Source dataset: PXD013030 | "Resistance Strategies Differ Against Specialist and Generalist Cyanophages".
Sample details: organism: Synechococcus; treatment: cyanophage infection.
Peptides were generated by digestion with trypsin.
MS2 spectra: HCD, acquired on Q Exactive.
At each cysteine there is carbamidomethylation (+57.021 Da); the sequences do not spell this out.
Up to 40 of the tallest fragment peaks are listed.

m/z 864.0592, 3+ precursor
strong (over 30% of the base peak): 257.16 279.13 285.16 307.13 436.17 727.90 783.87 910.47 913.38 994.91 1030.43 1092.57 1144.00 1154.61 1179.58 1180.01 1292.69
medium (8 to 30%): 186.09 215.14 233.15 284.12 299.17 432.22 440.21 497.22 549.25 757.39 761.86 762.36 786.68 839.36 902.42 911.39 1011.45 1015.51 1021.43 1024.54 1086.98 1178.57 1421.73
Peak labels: 233.15 [y2 +LT]; 902.42 [y8]; 1015.51 [y9 +I]; 1178.57 [y10 +Y]; 839.36 [b9]; 1011.45 [b11 +AT]; 913.38 [b18 2+]; 994.91 [b19 2+ +Y]; 1030.43 [b20 2+ +A]; 1086.98 [b21 2+ +I]; 1144.00 [b22 2+ +N]; 215.14 [y2-H2O]; 497.22 [b11-H2O 2+]; 1021.43 [b20-H2O 2+]; 299.17 [internal-AIN]
Call: SNHGLSGDAATEANSYIDYAINALT plus a sodium ion in place of a proton (+21.982 Da), site not determined
Confidence in the match: 0.40
Observed mass: 2589.156 Da